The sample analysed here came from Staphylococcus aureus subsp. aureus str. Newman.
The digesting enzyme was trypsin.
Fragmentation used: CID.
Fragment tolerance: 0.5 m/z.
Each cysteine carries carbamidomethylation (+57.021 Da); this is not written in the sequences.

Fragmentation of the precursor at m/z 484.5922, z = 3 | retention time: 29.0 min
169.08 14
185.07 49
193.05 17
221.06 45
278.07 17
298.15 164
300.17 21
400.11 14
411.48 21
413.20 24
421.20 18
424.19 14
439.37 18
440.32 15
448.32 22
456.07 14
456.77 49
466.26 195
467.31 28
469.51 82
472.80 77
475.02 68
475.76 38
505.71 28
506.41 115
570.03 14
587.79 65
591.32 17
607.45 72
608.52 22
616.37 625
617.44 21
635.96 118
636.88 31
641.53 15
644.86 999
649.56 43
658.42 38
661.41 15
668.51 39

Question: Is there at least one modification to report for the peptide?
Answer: Yes, the peptide is modified: a heavy SILAC label on K10 and a heavy SILAC label on K13.

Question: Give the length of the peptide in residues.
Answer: Residue count: 13.

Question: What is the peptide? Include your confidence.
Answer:
1) YGGYVLAHNK(+8.01)GEK(+8.01) (confidence 0.99)

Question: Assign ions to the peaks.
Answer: y(12)++ = 644.86 | y(11)++ = 616.37 | y(12)-H2O++ = 635.96 | y(9)++ = 506.41 | y(10)++ = 587.79 | y(8)++ = 456.77 | b(2)+ = 221.06 | b(12)++ = 649.56

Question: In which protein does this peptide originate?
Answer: Phosphoglucosamine mutase (glmM, A6QJ02), residues 29 to 41.

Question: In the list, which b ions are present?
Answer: b2 and b12.

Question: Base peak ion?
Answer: m/z 644.86 is assigned as y(12)++, that is, the last 12 residues (GGYVLAHNKGEK), charge 2+.

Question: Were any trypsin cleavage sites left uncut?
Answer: No.